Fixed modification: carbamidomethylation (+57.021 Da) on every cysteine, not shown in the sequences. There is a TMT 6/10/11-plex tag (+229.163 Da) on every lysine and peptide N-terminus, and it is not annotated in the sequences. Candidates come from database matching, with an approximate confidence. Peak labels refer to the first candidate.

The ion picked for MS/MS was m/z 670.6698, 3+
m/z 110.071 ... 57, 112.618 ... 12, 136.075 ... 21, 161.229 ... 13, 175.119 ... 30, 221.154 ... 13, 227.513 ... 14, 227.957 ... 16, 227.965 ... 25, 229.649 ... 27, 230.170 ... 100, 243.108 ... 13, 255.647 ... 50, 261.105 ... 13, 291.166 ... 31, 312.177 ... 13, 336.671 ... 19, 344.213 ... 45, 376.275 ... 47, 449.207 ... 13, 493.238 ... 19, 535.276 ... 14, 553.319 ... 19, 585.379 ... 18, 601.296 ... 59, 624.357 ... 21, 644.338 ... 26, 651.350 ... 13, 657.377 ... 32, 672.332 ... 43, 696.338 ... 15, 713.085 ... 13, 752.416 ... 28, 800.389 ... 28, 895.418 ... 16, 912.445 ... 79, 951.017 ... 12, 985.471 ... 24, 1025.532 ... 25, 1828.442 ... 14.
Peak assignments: [(175.12, "y1"), (312.18, "y2"), (553.32, "y4"), (624.36, "y5"), (752.42, "y6"), (912.45, "y7"), (1025.53, "y8"), (344.21, "b1"), (601.30, "b3"), (672.33, "b4"), (800.39, "b5"), (985.47, "b7"), (895.42, "y7-NH3"), (644.34, "a4"), (243.11, "internal-QN"), (110.07, "immonium H"), (230.17, "tag ion")]
Match: NPCAQNAICQALQHR
Confidence: 0.99
PTMs: only the fixed ones
Formula: C79[13C]4H137N28[15N]O25S2
Calculated mass: 2008.9886 Da
Mass error: -0.5 ppm
Share of listed intensity explained: 57%
Bond coverage: 11 of 14
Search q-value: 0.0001
Protein's organism: Drosophila melanogaster
Order not shown by the fragments: P2-C3, N6-A7, L12-Q13

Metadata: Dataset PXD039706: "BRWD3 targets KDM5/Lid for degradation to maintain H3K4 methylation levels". Organism(s): Drosophila melanogaster. Proteins were digested with trypsin. The instrument was Orbitrap Fusion, and the fragmentation method was HCD.